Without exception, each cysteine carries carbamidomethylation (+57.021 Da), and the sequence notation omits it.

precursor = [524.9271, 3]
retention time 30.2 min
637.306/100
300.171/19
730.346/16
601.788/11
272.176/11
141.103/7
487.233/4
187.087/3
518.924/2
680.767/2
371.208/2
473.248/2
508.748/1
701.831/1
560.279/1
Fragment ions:
272.176: a2
300.171: b2
371.208: b3
473.248: y4
487.233: y13+++
508.748: y10++
518.924: p-H2O+++
560.279: y5
601.788: y11++
637.306: y12++
730.346: y13++
Assignment: LWAWRGGGESPNSR
Assignment confidence: 90%
Molecular formula: C69H101N23O20 | Calculated monoisotopic mass: 1571.7593 Da | Precursor mass error: +0.1 ppm | Observed mass: 1571.759 Da | Stretches of unproven order: R5-E9, P11-R14

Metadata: Recorded for this sample: run type: standard. Fragmented by HCD. Source: synthetic peptides.